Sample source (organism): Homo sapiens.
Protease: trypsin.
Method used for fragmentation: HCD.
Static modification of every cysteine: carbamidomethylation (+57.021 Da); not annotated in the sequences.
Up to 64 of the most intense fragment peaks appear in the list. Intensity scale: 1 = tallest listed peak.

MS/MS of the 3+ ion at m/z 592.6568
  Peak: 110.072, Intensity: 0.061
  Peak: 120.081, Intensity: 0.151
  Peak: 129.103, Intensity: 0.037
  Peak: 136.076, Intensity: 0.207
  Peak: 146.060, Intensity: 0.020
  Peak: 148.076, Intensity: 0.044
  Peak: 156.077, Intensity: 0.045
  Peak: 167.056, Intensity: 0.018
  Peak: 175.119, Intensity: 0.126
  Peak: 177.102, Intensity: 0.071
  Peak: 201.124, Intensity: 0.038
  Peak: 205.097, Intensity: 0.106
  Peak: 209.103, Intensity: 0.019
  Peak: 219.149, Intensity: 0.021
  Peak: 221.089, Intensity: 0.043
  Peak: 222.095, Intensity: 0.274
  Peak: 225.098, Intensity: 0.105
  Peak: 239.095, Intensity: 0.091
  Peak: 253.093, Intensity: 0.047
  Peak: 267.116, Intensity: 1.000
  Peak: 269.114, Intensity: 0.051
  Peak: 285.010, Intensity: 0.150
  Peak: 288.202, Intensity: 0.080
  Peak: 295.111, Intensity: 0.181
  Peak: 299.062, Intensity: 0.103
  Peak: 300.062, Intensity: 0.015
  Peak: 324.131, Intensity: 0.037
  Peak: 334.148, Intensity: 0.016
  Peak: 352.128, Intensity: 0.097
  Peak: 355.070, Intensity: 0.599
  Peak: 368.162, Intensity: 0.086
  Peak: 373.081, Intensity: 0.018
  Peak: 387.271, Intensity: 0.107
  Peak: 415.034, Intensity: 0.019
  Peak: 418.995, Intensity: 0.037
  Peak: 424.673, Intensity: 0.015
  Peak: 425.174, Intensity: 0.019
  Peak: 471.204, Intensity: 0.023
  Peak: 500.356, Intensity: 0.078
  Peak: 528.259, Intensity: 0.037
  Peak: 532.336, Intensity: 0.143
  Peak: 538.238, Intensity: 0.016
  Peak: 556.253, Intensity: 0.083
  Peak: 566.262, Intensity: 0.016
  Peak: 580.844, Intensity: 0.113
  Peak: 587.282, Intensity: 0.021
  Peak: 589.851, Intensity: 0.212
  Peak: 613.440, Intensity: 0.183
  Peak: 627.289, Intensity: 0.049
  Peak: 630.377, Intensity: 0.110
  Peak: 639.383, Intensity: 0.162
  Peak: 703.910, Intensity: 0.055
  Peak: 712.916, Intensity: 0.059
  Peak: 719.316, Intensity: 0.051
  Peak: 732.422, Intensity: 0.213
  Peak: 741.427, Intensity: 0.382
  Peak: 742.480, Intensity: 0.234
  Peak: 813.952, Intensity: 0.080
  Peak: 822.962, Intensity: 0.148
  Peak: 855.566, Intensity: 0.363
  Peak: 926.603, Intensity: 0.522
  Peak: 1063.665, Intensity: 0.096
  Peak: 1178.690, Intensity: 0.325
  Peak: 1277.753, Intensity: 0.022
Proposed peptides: {"MYGFVN[Deamidated]HALELLVIR": "99%"}
PTMs: deamidation on N6
Chemical formula: C83H130N20O21S
Calculated monoisotopic mass: 1774.9440 Da
Mass error: +2.6 ppm
Bonds covered: 14 of 14
Protein's organism: Homo sapiens
Precursor neutral mass: 1774.949 Da
Fragment assignments:
* 175.119 = y1
* 288.202 = y2
* 387.271 = y3
* 500.356 = y4
* 613.440 = y5
* 742.480 = y6
* 855.566 = y7
* 926.603 = y8
* 1063.665 = y9
* 532.336 = y9^2+
* 1178.690 = y10
* 589.851 = y10^2+
* 1277.753 = y11
* 639.383 = y11^2+
* 712.916 = y12^2+
* 741.427 = y13^2+
* 822.962 = y14^2+
* 295.111 = b2
* 580.844 = y10-H2O^2+
* 630.377 = y11-H2O^2+
* 703.910 = y12-H2O^2+
* 732.422 = y13-H2O^2+
* 813.952 = y14-H2O^2+
* 267.116 = a2
* 177.102 = int. GF-CO
* 205.097 = int. GF
* 209.103 = int. HA
* 225.098 = int. N[Deamidated]H-CO
* 253.093 = int. N[Deamidated]H
* 324.131 = int. N[Deamidated]HA
* 368.162 = int. YGF
* 110.072 = immonium H
* 120.081 = immonium F
* 136.076 = immonium Y